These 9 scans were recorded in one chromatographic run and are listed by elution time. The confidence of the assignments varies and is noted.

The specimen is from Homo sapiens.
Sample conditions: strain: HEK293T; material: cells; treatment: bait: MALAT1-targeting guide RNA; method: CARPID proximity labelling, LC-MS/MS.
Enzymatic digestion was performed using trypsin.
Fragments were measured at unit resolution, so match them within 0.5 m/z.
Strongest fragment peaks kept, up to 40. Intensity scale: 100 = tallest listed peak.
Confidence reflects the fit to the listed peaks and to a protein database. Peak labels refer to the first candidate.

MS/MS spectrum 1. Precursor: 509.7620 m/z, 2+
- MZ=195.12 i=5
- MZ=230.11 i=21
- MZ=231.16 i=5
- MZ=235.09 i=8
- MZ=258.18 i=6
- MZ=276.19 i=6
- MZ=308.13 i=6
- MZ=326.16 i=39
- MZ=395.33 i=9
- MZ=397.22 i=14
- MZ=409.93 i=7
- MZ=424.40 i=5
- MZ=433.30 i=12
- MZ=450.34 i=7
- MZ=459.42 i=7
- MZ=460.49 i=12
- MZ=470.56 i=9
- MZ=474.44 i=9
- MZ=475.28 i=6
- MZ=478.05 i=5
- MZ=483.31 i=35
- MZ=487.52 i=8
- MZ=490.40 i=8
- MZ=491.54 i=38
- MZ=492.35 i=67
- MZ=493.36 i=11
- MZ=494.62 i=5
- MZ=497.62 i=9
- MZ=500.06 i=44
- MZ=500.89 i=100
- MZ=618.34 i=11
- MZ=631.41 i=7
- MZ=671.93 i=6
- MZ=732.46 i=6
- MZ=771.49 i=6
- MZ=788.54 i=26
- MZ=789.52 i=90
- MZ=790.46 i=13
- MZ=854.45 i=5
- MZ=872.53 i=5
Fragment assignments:
- b2, 230.11
- y2-H2O, 258.18
- y2, 276.19
- y7^2+, 395.33
- y8^2+, 459.42
- prec-H2O^2+, 500.89
- y5, 631.41
- y6, 732.46
- y7-H2O, 771.49
- y7, 789.52
- y7 isotope, 790.46
- b8-H2O, 854.45
- b8, 872.53
First choice: TQGTNQIQ[Deamidated]K, probability 0.90 or TQGTNQ[Deamidated]IQK, probability 0.05
The fragments leave the site open.
Matched intensity: 40%
Taxon: Homo sapiens
Order not shown by the fragments: N5-I7

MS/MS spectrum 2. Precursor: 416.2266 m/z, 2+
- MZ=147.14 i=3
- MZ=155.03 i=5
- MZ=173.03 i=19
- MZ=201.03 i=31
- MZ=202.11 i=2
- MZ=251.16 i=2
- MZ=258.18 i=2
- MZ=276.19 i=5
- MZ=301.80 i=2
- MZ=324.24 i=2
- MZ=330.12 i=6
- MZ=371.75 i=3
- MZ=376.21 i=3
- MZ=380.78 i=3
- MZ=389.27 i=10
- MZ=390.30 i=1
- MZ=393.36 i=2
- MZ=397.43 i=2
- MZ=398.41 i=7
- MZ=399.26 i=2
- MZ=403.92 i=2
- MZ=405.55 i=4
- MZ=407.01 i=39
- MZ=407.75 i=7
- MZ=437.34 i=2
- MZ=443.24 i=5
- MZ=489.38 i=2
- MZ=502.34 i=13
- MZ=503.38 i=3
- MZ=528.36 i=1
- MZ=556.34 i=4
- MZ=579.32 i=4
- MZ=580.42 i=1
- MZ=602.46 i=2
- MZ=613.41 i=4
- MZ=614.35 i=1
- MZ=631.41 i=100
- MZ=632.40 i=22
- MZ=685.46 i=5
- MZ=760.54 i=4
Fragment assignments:
- y1, 147.14
- a2, 173.03
- b2, 201.03
- y2-H2O, 258.18
- y2, 276.19
- b3, 330.12
- y6^2+, 380.78
- y3, 389.27
- y3 isotope, 390.30
- prec-H2O^2+, 407.01
- b4, 443.24
- y4, 502.34
- y4 isotope, 503.38
- b5, 556.34
- y5-H2O, 613.41
- y5, 631.41
- y5 isotope, 632.40
- b6, 685.46
- y6, 760.54
First choice: AEEILEK, probability 0.90
Matched intensity: 83%
Order not shown by the fragments: none

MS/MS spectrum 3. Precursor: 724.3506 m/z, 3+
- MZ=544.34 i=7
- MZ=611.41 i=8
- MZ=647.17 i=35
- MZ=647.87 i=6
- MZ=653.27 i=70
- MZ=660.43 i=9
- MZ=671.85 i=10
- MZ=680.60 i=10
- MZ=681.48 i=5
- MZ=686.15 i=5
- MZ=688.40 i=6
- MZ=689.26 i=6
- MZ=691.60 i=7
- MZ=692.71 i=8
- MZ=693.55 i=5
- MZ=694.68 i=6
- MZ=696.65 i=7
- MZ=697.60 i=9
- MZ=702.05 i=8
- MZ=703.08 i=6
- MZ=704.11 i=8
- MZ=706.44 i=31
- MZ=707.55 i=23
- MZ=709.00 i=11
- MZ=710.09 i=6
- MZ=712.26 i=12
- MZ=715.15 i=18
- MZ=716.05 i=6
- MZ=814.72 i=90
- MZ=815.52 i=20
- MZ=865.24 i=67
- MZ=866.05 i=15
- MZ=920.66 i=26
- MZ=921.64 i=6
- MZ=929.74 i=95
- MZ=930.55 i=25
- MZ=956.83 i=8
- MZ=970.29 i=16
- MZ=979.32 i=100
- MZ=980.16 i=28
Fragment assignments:
- b5, 544.34
- y17^3+, 653.27
- y11-H2O^2+, 671.85
- b13^2+, 709.00
- b7, 712.26
- y14^2+, 814.72
- y15^2+, 865.24
- y16-H2O^2+, 920.66
- y16^2+, 929.74
- y17^2+, 979.32
First choice: DVVETPAVSHDEHTHQEIK, probability 0.90
Matched intensity: 58%
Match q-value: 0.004
Taxon: Homo sapiens
Order not shown by the fragments: D1-V2, P6-A7, V8-H13, T14-K19

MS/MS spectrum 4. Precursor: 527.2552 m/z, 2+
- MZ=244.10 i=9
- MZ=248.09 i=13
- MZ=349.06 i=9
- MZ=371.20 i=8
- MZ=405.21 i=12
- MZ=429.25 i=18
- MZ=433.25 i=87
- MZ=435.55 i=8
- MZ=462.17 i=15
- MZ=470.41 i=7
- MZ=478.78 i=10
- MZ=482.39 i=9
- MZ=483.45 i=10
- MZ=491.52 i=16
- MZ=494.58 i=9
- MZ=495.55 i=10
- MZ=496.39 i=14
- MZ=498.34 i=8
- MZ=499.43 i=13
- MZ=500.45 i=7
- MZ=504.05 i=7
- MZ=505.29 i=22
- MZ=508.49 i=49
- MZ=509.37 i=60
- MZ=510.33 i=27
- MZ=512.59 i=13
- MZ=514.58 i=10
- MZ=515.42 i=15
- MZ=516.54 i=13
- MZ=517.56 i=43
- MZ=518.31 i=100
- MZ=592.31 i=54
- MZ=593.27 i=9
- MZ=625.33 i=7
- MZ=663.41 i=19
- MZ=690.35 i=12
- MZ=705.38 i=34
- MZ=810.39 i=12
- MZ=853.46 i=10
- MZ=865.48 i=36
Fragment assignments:
- b2, 244.10
- y4, 462.17
- b4, 505.29
- prec-H2O^2+, 518.31
- b5, 592.31
- b5 isotope, 593.27
- b6, 705.38
- y7, 810.39
First choice: Q[Deamidated]NNFSLAMK, probability 0.50 or QN[Deamidated]NFSLAMK, probability 0.40
The fragments leave the site open.
Taxon: Homo sapiens

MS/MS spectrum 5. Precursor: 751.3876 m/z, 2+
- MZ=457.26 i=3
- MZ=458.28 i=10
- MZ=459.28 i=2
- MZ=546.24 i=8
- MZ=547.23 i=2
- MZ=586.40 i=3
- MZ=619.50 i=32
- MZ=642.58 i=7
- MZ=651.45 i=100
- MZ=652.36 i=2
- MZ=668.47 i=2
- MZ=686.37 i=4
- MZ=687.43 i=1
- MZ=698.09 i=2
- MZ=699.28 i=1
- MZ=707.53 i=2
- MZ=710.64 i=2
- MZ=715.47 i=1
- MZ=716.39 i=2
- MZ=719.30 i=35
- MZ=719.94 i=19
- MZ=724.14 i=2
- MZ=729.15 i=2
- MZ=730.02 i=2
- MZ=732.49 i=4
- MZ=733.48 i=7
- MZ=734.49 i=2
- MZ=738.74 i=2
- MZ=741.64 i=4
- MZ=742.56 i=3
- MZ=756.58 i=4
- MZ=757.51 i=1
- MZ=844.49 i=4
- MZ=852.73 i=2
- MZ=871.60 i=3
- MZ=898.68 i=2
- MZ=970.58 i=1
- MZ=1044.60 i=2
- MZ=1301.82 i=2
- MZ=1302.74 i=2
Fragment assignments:
- y4, 458.28
- y4 isotope, 459.28
- y5, 586.40
- y12^2+, 651.45
- y7, 756.58
- y7 isotope, 757.51
- y8, 871.60
- b10, 1044.60
- y12, 1301.82
First choice: SIPSM[Oxidation]VDGLKPGQ[Deamidated]R, probability 0.95
Matched intensity: 44%
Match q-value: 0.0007
Taxon: Homo sapiens
Order not shown by the fragments: S1-I2, P3-V6, G8-L9, P11-R14

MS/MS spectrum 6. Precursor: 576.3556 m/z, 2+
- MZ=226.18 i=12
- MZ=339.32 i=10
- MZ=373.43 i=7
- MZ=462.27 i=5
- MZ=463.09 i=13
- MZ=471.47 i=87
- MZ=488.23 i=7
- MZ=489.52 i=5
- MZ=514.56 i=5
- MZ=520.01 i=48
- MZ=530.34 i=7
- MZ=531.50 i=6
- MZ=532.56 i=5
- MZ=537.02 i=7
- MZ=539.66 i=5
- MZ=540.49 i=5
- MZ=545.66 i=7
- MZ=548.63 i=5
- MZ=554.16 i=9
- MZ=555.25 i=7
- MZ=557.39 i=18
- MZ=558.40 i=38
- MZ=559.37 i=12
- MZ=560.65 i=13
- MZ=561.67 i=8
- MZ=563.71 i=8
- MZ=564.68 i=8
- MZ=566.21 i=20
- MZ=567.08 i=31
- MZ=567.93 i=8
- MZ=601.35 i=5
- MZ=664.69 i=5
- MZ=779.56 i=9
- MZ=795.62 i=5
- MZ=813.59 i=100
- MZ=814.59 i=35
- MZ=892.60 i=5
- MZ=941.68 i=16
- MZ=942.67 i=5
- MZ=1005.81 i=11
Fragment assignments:
- b3, 339.32
- y3, 373.43
- y8^2+, 471.47
- y9^2+, 520.01
- prec-H2O^2+, 567.08
- b7, 779.56
- y7-H2O, 795.62
- y7, 813.59
- y7 isotope, 814.59
- b8, 892.60
- y8, 941.68
- y8 isotope, 942.67
- b9, 1005.81
First choice: LPKPVQ[Deamidated]DLIK, probability 0.95
Matched intensity: 59%
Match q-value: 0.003
Taxon: Homo sapiens
Order not shown by the fragments: P4-D7

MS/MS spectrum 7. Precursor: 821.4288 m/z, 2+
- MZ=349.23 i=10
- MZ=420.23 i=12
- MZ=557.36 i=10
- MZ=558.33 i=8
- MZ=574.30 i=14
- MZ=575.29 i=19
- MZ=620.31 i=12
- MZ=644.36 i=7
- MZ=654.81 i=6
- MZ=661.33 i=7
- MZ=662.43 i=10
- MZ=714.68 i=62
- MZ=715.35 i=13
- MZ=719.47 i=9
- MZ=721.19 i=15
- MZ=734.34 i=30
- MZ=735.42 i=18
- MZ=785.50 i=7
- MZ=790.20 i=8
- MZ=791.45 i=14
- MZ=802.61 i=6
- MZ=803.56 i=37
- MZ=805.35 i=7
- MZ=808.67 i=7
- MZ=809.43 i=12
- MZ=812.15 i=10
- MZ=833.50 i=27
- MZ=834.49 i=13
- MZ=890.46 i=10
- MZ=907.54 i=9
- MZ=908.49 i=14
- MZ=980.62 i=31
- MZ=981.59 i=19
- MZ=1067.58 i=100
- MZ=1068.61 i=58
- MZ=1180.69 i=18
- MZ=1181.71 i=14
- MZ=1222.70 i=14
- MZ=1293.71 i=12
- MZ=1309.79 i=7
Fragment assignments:
- y3, 349.23
- y4, 420.23
- b5-H2O, 557.36
- b5, 575.29
- y6, 620.31
- b6-H2O, 644.36
- y12^2+, 654.81
- b6, 662.43
- y13^2+, 719.47
- y7, 734.34
- y7 isotope, 735.42
- b7-H2O, 791.45
- b7, 809.43
- y8, 833.50
- y8 isotope, 834.49
- b8-H2O, 890.46
- b8, 908.49
- y9, 980.62
- y9 isotope, 981.59
- y10, 1067.58
- y10 isotope, 1068.61
- y11, 1180.69
- y11 isotope, 1181.71
- b11, 1222.70
- b12, 1293.71
First choice: GFQ[Deamidated]QISFVNSIATTK, probability 0.55 or GFQQ[Deamidated]ISFVNSIATTK, probability 0.40
The fragments leave the site open.
Taxon: Homo sapiens

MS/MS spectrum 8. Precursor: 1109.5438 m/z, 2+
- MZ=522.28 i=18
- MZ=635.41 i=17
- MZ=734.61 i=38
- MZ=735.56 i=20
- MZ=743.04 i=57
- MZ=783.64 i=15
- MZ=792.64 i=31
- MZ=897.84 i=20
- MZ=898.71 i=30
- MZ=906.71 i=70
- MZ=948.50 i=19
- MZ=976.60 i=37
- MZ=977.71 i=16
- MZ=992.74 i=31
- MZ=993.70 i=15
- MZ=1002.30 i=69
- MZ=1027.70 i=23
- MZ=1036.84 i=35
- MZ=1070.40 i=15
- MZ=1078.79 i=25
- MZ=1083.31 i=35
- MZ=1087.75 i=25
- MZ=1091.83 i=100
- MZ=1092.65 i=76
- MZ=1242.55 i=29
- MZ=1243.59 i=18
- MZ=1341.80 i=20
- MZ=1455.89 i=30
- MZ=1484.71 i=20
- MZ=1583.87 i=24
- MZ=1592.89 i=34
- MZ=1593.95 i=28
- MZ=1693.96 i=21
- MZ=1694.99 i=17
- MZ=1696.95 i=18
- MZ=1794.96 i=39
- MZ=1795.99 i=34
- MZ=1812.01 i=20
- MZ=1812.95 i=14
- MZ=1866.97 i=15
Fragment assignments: -
First choice: no peptide assigned

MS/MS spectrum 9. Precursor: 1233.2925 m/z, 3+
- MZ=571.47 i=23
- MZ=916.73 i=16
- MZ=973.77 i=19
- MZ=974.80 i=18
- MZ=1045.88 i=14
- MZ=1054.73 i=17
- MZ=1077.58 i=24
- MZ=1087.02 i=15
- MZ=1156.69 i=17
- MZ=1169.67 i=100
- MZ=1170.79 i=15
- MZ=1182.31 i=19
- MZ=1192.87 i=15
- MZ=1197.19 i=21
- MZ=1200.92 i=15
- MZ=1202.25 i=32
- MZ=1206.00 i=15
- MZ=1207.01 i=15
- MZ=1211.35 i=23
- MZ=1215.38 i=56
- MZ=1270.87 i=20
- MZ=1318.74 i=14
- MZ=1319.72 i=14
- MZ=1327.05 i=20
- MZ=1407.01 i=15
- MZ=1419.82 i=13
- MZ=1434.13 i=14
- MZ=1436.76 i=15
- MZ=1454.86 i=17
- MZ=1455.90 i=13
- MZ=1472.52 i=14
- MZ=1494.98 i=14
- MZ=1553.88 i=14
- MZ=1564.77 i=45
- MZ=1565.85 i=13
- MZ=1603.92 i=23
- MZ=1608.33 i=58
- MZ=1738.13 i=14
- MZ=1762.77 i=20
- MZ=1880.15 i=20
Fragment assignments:
- y5, 571.47
- y10, 1045.88
- b11, 1054.73
- y26^2+, 1215.38
- b14 or b29^2+, 1327.05
- y30-H2O^2+, 1407.01
- y14, 1419.82
- b16, 1553.88
- b18, 1738.13
- b38^2+, 1762.77
- b20, 1880.15
First choice: AQAALQ[Deamidated]AVNSVQSGNLALAASAAAVDAGMAM[Oxidation]AGQSPVLR, probability 0.30 or AQ[Deamidated]AALQAVNSVQSGNLALAASAAAVDAGMAM[Oxidation]AGQSPVLR, probability 0.25 or AQAALQAVN[Deamidated]SVQSGNLALAASAAAVDAGMAM[Oxidation]AGQSPVLR, probability 0.10 or AQAALQAVNSVQSGN[Deamidated]LALAASAAAVDAGMAM[Oxidation]AGQSPVLR, probability 0.10 or something unlisted, probability 0.25
The fragments leave the site open.